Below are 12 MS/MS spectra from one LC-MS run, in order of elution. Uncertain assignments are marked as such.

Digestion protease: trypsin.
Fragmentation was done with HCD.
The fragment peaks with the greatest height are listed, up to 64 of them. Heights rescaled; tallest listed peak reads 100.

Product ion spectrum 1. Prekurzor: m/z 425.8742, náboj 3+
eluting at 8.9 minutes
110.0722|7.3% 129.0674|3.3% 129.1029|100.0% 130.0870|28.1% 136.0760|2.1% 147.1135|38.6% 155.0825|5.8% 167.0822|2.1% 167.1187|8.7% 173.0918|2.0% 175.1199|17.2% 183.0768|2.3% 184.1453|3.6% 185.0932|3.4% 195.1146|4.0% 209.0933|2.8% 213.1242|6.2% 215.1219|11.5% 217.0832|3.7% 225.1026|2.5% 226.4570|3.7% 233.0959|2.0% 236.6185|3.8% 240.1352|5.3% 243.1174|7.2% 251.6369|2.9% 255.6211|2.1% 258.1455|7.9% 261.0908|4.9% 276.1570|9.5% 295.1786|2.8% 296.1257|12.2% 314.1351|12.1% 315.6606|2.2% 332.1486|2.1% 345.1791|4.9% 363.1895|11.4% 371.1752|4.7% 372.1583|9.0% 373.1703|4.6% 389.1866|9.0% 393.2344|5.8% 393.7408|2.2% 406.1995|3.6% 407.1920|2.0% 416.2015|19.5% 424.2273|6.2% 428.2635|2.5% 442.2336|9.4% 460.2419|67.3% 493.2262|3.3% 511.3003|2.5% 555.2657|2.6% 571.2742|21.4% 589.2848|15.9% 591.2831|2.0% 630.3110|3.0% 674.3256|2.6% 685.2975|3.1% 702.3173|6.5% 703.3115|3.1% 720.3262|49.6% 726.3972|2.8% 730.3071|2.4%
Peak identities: none
Rank 1: not identified
Neutral mass: 1274.601 Da
Some peaks fit a peptide that may have been co-isolated: KEMSPEK, charge 2, m/z 424.71; its peaks: 147.1135 -> y(1); 258.1455 -> b(2); 276.1570 -> y(2); 389.1866 -> b(3); 460.2419 -> y(4); 591.2831 -> y(5); 702.3173 -> b(6); 720.3262 -> y(6)

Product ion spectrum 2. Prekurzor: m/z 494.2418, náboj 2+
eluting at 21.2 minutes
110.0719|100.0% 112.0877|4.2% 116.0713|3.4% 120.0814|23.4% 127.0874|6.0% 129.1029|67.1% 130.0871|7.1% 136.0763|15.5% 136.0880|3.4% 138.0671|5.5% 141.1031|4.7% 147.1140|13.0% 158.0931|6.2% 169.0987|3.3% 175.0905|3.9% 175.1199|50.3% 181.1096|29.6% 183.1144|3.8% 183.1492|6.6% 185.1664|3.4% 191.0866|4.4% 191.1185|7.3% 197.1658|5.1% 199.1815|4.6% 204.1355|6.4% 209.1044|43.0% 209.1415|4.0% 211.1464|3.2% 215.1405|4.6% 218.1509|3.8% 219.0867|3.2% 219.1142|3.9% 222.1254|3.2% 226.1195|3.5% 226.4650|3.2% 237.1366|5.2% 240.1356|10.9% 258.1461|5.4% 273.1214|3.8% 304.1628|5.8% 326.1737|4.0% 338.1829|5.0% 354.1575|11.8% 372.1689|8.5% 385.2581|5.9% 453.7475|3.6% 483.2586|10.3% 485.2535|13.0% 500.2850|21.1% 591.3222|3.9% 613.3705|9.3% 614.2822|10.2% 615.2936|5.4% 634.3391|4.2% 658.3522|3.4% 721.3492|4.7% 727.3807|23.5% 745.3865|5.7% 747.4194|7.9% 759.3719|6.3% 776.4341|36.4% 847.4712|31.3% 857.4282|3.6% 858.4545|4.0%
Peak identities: none
Rank 1: unknown
Neutral mass: 986.469 Da
Some peaks fit a peptide that may have been co-isolated: HAYIPIDR, charge 2, m/z 492.77; its peaks: 175.1199 -> y(1); 209.1044 -> b(2); 372.1689 -> b(3); 485.2535 -> b(4); 500.2850 -> y(4); 613.3705 -> y(5); 776.4341 -> y(6); 847.4712 -> y(7)

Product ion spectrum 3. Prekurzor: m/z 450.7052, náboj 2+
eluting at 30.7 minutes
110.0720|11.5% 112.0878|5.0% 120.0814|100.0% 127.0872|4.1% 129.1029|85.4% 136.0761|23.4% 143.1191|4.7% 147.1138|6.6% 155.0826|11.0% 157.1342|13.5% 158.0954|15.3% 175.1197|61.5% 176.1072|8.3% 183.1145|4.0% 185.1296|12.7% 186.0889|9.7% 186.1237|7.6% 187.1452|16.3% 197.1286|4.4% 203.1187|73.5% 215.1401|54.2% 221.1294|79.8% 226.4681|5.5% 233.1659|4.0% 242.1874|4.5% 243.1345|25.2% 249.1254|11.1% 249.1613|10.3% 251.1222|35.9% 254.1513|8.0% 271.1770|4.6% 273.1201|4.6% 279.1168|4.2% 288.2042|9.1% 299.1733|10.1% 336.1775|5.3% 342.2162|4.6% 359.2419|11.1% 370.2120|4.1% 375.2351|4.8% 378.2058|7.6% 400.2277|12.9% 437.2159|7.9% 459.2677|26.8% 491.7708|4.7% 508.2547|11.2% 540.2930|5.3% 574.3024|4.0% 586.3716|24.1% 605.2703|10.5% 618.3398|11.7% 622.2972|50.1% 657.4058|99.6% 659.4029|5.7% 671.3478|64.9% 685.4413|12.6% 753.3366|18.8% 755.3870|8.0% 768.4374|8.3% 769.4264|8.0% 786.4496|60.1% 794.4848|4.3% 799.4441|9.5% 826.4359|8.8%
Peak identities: 175.1197 -> y(1) +R; 437.2159 -> y(3) +FD; 508.2547 -> y(4) +A; 622.2972 -> y(5) +N; 753.3366 -> y(6) +M; 279.1168 -> b(2) +FM; 158.0954 -> y(1)-17; 273.1201 -> y(2)-17; 605.2703 -> y(5)-17; 251.1222 -> a(2); 112.0878 -> R-17 immonium; 120.0814 -> F immonium
Rank 1: FMNAFDR
Estimated confidence: 85%
Mods: none
Chemical formula: C40H57N11O11S
Error: -0.1 ppm
Cleavages seen: 5 of 6
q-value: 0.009
Neutral mass: 899.396 Da
Stretches of unproven order: F5-D6

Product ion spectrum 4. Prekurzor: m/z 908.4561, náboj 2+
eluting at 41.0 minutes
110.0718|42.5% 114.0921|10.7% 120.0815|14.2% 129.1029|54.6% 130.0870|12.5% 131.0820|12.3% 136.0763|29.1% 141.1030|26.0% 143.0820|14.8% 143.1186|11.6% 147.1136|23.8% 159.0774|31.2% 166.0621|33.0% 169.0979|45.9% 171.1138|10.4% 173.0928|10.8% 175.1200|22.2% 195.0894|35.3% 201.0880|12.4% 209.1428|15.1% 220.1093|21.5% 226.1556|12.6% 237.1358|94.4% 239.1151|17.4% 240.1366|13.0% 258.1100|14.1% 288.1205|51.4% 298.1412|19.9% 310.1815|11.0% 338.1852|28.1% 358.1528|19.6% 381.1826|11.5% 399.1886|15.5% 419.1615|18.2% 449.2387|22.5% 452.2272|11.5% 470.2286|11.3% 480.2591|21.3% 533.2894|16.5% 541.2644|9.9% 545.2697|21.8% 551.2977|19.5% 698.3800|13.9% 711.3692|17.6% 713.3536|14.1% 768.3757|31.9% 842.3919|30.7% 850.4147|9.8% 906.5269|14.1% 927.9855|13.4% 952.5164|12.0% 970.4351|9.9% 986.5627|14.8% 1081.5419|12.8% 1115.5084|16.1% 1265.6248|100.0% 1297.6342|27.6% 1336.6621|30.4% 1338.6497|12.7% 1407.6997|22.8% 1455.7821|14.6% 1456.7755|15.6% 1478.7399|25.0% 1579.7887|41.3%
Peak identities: 175.1200 -> y(1) +R; 768.3757 -> y(6); 970.4351 -> y(8) +SD; 1265.6248 -> y(11) +PVV; 1336.6621 -> y(12) +A; 1407.6997 -> y(13) +A; 1579.7887 -> y(15) +TA; 237.1358 -> b(2) +VH; 338.1852 -> b(3) +T; 480.2591 -> b(5) +AA; 551.2977 -> b(6) +A; 1478.7399 -> b(15); 850.4147 -> y(16)-17(2+); 533.2894 -> b(6)-18; 209.1428 -> a(2); 240.1366 -> internal-AAP; 110.0718 -> H immonium; 136.0763 -> Y immonium
Rank 1: VHTAAAPVVSDLGEMYR
Estimated confidence: 99%
Mods: none
Chemical formula: C79H126N22O25S
Error: -0.5 ppm
Cleavages seen: 9 of 16
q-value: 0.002
Neutral mass: 1814.898 Da
Stretches of unproven order: V1-H2, P7-V9, S10-D11, L12-M15
Another precursor seems to contribute: SAEMVTDEGAIYVTSNK, charge 2, m/z 907.93; its peaks: 147.1136 -> y(1); 159.0774 -> b(2); 288.1205 -> b(3); 419.1615 -> b(4); 449.2387 -> y(4); 711.3692 -> y(6); 952.5164 -> y(9); 1297.6342 -> y(12)

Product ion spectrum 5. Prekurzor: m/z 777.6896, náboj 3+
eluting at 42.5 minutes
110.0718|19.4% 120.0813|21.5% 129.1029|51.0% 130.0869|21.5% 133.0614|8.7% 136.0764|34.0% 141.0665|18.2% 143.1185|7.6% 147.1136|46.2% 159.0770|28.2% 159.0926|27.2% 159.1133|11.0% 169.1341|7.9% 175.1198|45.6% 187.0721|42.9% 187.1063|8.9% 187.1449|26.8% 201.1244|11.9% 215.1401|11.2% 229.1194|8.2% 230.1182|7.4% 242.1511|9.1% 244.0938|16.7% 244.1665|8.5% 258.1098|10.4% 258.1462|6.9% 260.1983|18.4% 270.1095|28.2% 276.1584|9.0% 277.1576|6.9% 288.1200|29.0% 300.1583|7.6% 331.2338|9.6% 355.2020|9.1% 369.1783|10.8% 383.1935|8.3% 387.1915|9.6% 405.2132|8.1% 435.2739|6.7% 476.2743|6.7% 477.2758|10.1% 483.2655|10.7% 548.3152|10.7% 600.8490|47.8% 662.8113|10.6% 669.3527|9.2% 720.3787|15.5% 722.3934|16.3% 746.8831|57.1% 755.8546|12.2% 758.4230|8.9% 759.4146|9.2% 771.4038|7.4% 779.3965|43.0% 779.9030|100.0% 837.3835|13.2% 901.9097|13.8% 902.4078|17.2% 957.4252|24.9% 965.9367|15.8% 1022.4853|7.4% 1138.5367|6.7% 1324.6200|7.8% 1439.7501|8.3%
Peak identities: none
Rank 1: none found
Neutral mass: 2330.047 Da

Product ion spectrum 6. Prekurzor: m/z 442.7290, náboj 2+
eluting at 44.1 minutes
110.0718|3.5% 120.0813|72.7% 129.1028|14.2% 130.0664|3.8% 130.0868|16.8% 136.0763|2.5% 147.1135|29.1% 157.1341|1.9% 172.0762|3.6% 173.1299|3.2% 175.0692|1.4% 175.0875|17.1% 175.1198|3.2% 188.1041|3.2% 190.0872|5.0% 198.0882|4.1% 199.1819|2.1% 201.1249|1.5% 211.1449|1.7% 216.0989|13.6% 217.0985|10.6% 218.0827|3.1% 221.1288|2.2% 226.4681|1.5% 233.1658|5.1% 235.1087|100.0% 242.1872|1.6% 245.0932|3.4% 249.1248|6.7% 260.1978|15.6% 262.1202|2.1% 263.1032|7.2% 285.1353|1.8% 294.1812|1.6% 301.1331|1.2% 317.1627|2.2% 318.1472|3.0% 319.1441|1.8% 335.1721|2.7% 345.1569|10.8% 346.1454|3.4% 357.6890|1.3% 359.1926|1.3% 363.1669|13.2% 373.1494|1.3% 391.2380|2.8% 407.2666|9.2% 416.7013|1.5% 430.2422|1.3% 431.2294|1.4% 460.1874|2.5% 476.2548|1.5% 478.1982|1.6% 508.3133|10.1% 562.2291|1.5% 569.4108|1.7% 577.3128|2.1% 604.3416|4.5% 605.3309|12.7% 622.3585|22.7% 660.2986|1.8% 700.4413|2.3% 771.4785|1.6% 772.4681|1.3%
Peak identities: 147.1135 -> y(1) +K; 260.1978 -> y(2) +I; 407.2666 -> y(3) +F; 508.3133 -> y(4) +T; 622.3585 -> y(5) +N; 263.1032 -> b(2) +DF; 478.1982 -> b(4) +NT; 129.1028 -> y(1)-18; 130.0868 -> y(1)-17; 242.1872 -> y(2)-18; 604.3416 -> y(5)-18; 605.3309 -> y(5)-17; 245.0932 -> b(2)-18; 460.1874 -> b(4)-18; 235.1087 -> a(2); 188.1041 -> internal-NT-28; 198.0882 -> internal-NT-18; 216.0989 -> internal-NT; 221.1288 -> internal-TF-28; 249.1248 -> internal-TF; 262.1202 -> internal-FN; 345.1569 -> internal-FNT-18; 363.1669 -> internal-FNT; 476.2548 -> internal-NTFI; 120.0813 -> F immonium
Rank 1: DFNTFIK
Estimated confidence: 85%
Mods: none
Chemical formula: C42H61N9O12
Error: -0.6 ppm
Cleavages seen: 5 of 6
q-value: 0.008
Neutral mass: 883.443 Da
Stretches of unproven order: D1-F2

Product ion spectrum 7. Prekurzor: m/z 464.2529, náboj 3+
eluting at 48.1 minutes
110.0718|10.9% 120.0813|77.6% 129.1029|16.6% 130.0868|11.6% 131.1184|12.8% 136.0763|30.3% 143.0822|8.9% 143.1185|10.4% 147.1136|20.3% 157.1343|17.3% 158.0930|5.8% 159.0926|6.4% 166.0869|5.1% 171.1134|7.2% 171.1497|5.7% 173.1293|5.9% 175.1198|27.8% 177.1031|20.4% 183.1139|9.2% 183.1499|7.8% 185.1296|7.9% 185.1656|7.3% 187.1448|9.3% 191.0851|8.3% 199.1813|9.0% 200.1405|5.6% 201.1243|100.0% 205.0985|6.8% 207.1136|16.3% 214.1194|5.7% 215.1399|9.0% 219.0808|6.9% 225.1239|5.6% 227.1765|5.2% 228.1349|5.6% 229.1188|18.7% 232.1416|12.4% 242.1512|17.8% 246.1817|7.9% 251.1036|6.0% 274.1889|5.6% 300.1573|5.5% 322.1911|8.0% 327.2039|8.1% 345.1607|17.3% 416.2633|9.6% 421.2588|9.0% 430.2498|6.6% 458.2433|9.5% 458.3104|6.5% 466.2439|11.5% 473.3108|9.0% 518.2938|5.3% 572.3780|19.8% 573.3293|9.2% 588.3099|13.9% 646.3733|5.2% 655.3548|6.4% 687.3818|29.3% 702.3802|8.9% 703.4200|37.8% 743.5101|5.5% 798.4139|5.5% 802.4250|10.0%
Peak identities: 175.1198 -> y(1) +R; 518.2938 -> y(4) +TEL; 655.3548 -> y(5) +H; 802.4250 -> y(6) +F; 205.0985 -> b(2) +GF; 158.0930 -> y(1)-17; 177.1031 -> a(2); 110.0718 -> H immonium; 120.0813 -> F immonium
Rank 1: GFAVTIFHTELR
Estimated confidence: 80%
Neutral mass: 1389.737 Da

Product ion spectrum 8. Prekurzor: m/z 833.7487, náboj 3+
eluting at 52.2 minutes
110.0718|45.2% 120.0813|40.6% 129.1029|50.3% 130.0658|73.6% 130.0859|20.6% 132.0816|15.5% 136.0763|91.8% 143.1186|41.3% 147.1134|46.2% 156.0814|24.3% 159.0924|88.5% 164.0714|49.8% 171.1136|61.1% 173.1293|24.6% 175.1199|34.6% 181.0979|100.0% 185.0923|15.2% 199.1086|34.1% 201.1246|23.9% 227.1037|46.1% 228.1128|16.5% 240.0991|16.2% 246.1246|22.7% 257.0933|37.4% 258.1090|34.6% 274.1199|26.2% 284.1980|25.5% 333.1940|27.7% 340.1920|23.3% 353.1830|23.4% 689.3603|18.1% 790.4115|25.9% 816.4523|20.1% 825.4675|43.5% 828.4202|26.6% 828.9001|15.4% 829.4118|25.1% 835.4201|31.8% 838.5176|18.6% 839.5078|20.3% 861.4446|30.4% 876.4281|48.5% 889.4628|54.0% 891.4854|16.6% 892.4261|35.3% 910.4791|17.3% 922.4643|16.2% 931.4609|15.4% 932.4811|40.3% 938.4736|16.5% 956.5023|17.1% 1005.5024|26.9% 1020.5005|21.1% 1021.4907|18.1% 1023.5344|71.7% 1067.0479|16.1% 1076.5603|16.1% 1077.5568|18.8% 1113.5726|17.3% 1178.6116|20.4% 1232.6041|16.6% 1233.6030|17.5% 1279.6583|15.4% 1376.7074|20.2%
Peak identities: none
Rank 1: no reliable match
Neutral mass: 2498.224 Da

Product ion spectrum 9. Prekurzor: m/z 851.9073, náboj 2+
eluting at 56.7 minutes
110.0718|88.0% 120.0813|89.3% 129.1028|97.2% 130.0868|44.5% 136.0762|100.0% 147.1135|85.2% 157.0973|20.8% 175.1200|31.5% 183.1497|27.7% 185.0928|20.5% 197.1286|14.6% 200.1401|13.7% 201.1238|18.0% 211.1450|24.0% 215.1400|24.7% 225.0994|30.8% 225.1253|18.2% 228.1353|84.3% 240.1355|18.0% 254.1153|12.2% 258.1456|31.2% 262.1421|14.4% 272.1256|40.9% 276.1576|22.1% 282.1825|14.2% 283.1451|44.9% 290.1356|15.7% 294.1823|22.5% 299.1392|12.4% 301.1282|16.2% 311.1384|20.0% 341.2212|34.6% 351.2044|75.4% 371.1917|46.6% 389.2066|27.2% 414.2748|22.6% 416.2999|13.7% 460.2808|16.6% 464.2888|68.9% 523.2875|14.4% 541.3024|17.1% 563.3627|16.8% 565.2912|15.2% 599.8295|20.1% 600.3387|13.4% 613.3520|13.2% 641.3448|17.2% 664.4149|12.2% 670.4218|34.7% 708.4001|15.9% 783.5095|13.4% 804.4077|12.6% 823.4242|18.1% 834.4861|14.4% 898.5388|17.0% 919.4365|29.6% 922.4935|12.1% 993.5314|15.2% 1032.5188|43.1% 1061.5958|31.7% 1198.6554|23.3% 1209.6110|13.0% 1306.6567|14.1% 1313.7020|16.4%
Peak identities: none
Rank 1: unknown
Neutral mass: 1701.800 Da

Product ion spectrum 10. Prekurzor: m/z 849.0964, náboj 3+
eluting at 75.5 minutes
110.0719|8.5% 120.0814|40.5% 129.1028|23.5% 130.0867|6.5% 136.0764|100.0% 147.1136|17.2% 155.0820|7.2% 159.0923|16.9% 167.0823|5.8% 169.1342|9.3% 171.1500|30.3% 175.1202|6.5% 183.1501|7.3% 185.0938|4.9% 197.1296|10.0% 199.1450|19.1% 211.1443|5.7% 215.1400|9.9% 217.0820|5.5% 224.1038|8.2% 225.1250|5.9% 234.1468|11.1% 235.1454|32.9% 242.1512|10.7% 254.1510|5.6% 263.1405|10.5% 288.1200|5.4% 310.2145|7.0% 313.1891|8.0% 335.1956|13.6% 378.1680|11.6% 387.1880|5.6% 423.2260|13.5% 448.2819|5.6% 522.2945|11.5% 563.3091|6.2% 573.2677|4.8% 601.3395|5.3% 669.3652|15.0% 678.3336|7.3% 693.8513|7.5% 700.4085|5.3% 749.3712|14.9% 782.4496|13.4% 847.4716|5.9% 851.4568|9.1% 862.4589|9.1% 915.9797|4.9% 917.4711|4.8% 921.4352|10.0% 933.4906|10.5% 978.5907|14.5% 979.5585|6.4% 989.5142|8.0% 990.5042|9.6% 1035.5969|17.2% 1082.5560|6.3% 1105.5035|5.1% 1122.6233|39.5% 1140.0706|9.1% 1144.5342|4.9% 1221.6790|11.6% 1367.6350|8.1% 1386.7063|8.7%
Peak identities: none
Rank 1: unidentified
Neutral mass: 2544.267 Da
Some peaks fit a peptide that may have been co-isolated: VYDWFEERLEIQAIADDITSK, charge 3, m/z 847.76; its peaks: 147.1136 -> y(1); 234.1468 -> y(2); 263.1405 -> b(2); 378.1680 -> b(3); 678.3336 -> y(6); 749.3712 -> y(7); 933.4906 -> y(9); 1367.6350 -> b(10)

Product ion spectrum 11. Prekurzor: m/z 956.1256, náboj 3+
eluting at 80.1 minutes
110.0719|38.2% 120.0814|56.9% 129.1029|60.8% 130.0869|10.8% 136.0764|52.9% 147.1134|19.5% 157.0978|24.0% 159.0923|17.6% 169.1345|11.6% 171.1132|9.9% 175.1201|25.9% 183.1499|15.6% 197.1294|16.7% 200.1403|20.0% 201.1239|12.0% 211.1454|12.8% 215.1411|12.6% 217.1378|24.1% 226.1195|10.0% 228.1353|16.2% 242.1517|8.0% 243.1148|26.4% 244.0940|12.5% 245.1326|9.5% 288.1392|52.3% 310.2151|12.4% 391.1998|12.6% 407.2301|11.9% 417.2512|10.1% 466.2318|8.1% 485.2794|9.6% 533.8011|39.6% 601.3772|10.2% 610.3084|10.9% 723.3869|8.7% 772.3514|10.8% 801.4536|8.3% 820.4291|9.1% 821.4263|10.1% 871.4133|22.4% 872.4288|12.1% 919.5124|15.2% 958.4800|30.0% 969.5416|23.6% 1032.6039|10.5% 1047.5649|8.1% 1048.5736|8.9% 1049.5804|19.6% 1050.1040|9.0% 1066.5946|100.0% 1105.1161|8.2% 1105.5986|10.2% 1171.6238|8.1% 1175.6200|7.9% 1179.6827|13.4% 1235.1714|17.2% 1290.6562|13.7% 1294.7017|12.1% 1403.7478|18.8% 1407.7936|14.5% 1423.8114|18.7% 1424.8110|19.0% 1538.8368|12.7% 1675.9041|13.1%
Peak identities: none
Rank 1: no confident match
Neutral mass: 2865.355 Da

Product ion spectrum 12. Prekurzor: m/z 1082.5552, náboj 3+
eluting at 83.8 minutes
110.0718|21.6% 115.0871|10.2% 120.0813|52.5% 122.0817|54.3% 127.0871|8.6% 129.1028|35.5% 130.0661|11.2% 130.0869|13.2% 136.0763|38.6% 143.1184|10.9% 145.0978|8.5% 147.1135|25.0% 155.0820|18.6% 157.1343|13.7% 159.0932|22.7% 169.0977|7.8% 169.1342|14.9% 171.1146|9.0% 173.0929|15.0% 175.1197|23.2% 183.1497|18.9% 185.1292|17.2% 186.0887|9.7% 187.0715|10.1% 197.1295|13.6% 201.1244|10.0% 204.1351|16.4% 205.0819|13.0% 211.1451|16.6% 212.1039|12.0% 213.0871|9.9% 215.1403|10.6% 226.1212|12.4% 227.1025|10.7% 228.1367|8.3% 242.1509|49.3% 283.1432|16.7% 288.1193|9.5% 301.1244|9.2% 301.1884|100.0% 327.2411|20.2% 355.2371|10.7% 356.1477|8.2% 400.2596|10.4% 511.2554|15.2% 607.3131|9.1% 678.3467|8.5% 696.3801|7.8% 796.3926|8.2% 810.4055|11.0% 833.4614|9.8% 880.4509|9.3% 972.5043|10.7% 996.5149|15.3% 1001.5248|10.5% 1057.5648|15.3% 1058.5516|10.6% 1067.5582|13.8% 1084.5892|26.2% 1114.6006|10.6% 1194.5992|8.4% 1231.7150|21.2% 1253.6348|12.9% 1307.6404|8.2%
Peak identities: none
Rank 1: none found
Neutral mass: 3244.644 Da